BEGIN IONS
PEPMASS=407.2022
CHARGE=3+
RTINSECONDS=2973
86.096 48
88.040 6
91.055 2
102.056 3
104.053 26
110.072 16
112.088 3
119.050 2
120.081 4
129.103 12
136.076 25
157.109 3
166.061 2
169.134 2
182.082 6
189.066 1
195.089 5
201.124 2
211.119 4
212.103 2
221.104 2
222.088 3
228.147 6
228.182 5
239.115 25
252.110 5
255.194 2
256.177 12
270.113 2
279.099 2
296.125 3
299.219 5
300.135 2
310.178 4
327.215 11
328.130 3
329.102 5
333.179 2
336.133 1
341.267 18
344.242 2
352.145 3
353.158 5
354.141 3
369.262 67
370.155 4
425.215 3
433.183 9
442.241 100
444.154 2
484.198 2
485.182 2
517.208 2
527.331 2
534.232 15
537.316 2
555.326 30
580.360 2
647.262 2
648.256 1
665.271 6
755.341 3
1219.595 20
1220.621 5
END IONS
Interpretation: RAVDLMTHNY
Assignment confidence: high, 99%
Alternative assignments: none
Mods: none
Intensity explained: 68%
Bonds covered: 8 of 9
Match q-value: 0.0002
Source protein: Nuclear pore complex protein Nup160 (NUP160, Q12769)
Location: 1071-1080
Interpreted peaks:
m/z 86.096: Imm-L/I
m/z 88.040: Imm-D
m/z 104.053: Imm-M
m/z 110.072: Imm-H
m/z 112.088: Imm-R-NH3
m/z 136.076: Imm-Y
m/z 182.082: y1
m/z 211.119: b2-NH3
m/z 221.104: int. TH-H2O
m/z 228.147: b2
m/z 239.115: int. TH
m/z 252.110: int. HN
m/z 279.099: y2-NH3
m/z 296.125: y2
m/z 299.219: a3
m/z 327.215: b3
m/z 352.145: int. MTH-H2O
m/z 353.158: int. THN
m/z 370.155: int. MTH
m/z 425.215: b4-NH3
m/z 433.183: y3
m/z 442.241: b4
m/z 484.198: int. MTHN
m/z 517.208: y4-NH3
m/z 527.331: a5
m/z 534.232: y4
m/z 537.316: b5-H2O
m/z 555.326: b5
m/z 647.262: y5-H2O
m/z 665.271: y5
m/z 1219.595: precursor

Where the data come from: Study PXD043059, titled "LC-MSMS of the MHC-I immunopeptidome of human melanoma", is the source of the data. The biological source of the sample is Homo sapiens. Experimental condition: extract: MHC class I immunoprecipitated peptides. No enzymatic digestion preceded the measurement of these peptides. What were the spectra measured on? orbitrap.